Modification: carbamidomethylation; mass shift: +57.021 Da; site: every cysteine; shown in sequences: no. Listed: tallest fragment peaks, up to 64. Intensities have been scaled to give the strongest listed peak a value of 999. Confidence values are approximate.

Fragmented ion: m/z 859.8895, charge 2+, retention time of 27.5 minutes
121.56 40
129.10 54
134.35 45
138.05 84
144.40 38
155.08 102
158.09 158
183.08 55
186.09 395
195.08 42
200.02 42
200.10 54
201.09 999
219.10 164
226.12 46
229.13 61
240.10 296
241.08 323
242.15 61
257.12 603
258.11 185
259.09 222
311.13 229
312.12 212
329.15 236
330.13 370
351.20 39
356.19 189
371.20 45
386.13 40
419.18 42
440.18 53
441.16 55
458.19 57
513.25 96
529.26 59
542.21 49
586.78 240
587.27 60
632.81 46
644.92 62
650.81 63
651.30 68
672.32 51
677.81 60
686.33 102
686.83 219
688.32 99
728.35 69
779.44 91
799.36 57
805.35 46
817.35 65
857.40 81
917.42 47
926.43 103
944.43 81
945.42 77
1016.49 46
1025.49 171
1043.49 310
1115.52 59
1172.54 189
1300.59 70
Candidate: NAAVKDEESVEQAEEA
Confidence: 99%
Molecular formula: C69H111N19O32 | Calculated mass: 1717.7643 Da | Precursor error: +0.1 ppm | Taxon: Toxoplasma gondii | Neutral mass: 1717.764 Da
Interpreted peaks:
- 158.09: a2
- 186.09: b2
- 200.10: internal-QA
- 201.09: y2-H2O
- 219.10: y2
- 229.13: a3
- 240.10: b3-NH3
- 241.08: internal-EE-H2O
- 242.15: internal-AAV
- 257.12: b3
- 258.11: internal-EQ
- 259.09: internal-EE
- 311.13: internal-EQA-H2O
- 329.15: internal-EQA
- 330.13: y3-H2O
- 356.19: b4
- 419.18: y4
- 458.19: internal-EQAE
- 513.25: b10-H2O 2+
- 586.78: b11 2+
- 650.81: b12 2+
- 651.30: b12 2+ isotope
- 677.81: b13-NH3 2+
- 686.33: b13 2+
- 728.35: b7
- 857.40: b8
- 926.43: b9-H2O
- 944.43: b9
- 1025.49: b10-H2O
- 1043.49: b10
- 1172.54: b11
- 1300.59: b12

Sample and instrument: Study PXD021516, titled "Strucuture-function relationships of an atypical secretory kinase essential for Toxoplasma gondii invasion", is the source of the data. The origin of the sample is Toxoplasma gondii GT1. Toxoplasma gondii tachyzoites with the rhoptry kinase RON13 knocked down were compared with parental parasites. RON4 was immunoprecipitated and analysed by mass spectrometry to study the RON complex. The study aims to show how RON13 affects phosphorylation and invasion. Digestion enzyme: trypsin. Instrument of acquisition: Q Exactive Plus.